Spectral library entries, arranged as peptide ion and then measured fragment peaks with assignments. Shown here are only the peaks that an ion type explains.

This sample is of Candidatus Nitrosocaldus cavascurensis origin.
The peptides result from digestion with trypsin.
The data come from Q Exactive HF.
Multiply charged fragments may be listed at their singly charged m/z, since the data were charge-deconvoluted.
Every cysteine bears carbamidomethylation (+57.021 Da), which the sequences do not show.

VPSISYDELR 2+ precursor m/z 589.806
86.097	238 [imm(L/I)]
136.076	53 [imm(Y)]
157.097	127 [internal PS-CO]
167.082	81 [internal PS-H2O]
169.133	240 [a2]
173.128	92 [internal SI-CO]
175.119	124 [y1]
185.092	333 [internal PS]
197.128	195 [b2]
201.123	58 [internal SI]
266.150	61 [b3-H2O]
280.165	137 [internal PSI-H2O]
284.160	101 [b3]
288.203	200 [y2]
298.176	70 [internal PSI]
379.233	23 [b4-H2O]
385.207	38 [internal PSIS]
417.245	139 [y3]
532.273	99 [y4]
695.336	212 [y5]
782.367	898 [y6]
895.452	447 [y7]
964.472	130 [y8-H2O]
982.483	1000 [y8]
1061.527	60 [y9-H2O]
1079.536	978 [y9]
Confidence: almost certain

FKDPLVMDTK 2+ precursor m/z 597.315
84.081	109 [imm(K-NH3)]
86.097	128 [imm(L/I)]
101.108	18 [imm(K)]
120.081	160 [imm(F)]
129.102	1000 [y1-H2O]
130.086	28 [y1-NH3]
147.113	67 [y1]
183.149	24 [internal PL-CO]
211.144	51 [internal PL]
230.150	32 [y2-H2O]
244.129	43 [internal KD]
248.160	218 [y2]
259.144	29 [b2-NH3]
276.170	184 [b2]
310.212	54 [internal PLV]
326.171	89 [internal DPL]
363.187	68 [y3]
373.187	35 [b3-H2O]
391.197	248 [b3]
425.239	91 [internal DPLV]
494.228	154 [y4]
556.279	104 [internal PLVMD]
593.295	104 [y5]
700.405	18 [b6]
706.379	20 [y6]
785.426	48 [y7-H2O]
803.432	631 [y7]
900.448	42 [y8-H2O]
918.459	396 [y8]
946.472	32 [b8]
1046.554	93 [y9]
Confidence: almost certain

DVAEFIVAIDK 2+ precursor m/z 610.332
86.097	203 [imm(L/I)]
120.081	82 [imm(F)]
187.107	1000 [a2]
215.102	429 [b2]
262.139	101 [y2]
284.196	58 [internal IVA]
286.140	70 [b3]
348.153	42 [internal AEF]
360.227	56 [internal FIV]
375.223	85 [y3]
415.180	57 [b4]
431.263	65 [internal FIVA]
446.259	178 [y4]
461.237	64 [internal AEFI]
545.328	123 [y5]
658.410	94 [y6]
805.479	264 [y7]
934.517	102 [y8]
1005.561	269 [y9]
Confidence: almost certain

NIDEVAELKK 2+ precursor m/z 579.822
84.081	41 [imm(K-NH3)]
86.097	243 [imm(L/I)]
87.056	40 [a1]
88.040	108 [imm(D)]
102.055	15 [imm(E)]
129.102	141 [y1-H2O]
130.086	27 [y1-NH3]
147.113	63 [y1]
200.139	1000 [a2]
201.087	19 [internal AE]
201.123	45 [internal ID-CO]
211.108	17 [b2-NH3]
217.082	10 [internal DE-CO]
228.134	174 [b2]
229.118	27 [internal ID]
242.186	50 [internal LK]
245.077	48 [internal DE]
257.196	13 [y2-H2O]
275.207	82 [y2]
300.155	26 [internal EVA]
314.170	17 [internal AEL]
326.134	24 [b3-NH3]
343.160	50 [b3]
344.144	55 [internal DEV]
358.160	19 [internal IDE]
388.291	78 [y3]
413.239	16 [internal VAEL]
415.182	43 [internal DEVA]
429.197	14 [internal EVAE]
455.177	14 [b4-NH3]
472.203	32 [b4]
517.333	45 [y4]
588.370	151 [y5]
687.439	124 [y6]
798.472	33 [y7-H2O]
816.481	135 [y7]
913.495	59 [y8-H2O]
931.507	809 [y8]
1044.590	57 [y9]
Confidence: almost certain

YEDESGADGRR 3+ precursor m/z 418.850
102.055	53 [imm(E)]
112.087	32 [imm(R-NH3)]
136.076	1000 [imm(Y)]
175.119	97 [y1]
194.624	203 [y3(2+)]
199.071	38 [internal ES-H2O]
217.082	80 [internal ES]
227.067	29 [internal ED-H2O]
245.077	77 [internal ED]
265.118	318 [a2]
293.113	73 [b2]
316.166	54 [y6(2+)]
371.214	43 [y3-NH3]
388.241	102 [y3]
486.242	31 [y4-NH3]
614.299	46 [y6-NH3]
701.331	71 [y7-NH3]
718.358	279 [y7]
829.390	101 [y8-H2O]
847.401	433 [y8]
944.415	53 [y9-H2O]
962.427	755 [y9]
1073.459	263 [y10-H2O]
1091.470	516 [y10]
Confidence: almost certain

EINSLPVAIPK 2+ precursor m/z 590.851
84.045	57 [imm(E-H2O)]
84.081	101 [imm(K-NH3)]
86.097	811 [imm(L/I)]
87.055	65 [imm(N)]
102.055	113 [a1]
129.102	213 [y1-H2O]
130.086	50 [y1-NH3]
147.113	115 [y1]
169.133	378 [internal PV-CO]
197.128	556 [internal PV]
215.139	1000 [a2]
225.123	100 [b2-H2O]
226.155	57 [y2-H2O]
243.133	191 [b2]
244.165	430 [y2]
268.165	292 [internal PVA]
315.166	53 [internal INS]
339.166	84 [b3-H2O]
357.249	57 [y3]
381.249	275 [internal LPVA]
426.199	156 [b4-H2O]
624.406	526 [y6]
737.488	65 [y7]
Confidence: almost certain